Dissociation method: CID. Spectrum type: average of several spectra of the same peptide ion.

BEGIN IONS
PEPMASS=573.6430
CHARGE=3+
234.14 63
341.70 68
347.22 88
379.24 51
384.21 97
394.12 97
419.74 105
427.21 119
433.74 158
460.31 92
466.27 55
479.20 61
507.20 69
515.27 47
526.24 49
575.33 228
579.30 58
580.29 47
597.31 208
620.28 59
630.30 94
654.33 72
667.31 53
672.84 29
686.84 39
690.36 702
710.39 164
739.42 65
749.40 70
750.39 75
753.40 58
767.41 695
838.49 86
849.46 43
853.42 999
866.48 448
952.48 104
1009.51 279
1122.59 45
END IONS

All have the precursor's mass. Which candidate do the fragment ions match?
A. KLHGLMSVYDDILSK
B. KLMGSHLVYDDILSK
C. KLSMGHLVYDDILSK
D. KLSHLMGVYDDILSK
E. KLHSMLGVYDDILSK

The peptide is KLHSMLGVYDDILSK (E). b and y ions matched to peaks: 16 for A, 16 for B, 16 for C, 18 for D and 21 for E.

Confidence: 0.99
Identified fragments:
y2	234.14
y3	347.22
b3	379.24
b7++	384.21
int. YDD	394.12
y7++	427.21
b8++	433.74
y4	460.31
b4	466.27
int. YDDI	507.20
b9++	515.27
y5	575.33
b5-H2O	579.30
b5-NH3	580.29
b5	597.31
b11++	630.30
b12++	686.84
y6	690.36
b6	710.39
a7	739.42
b7-H2O	749.40
b7-NH3	750.39
b7	767.41
a8	838.49
y7	853.42
b8	866.48
y8	952.48
y9	1009.51
y10	1122.59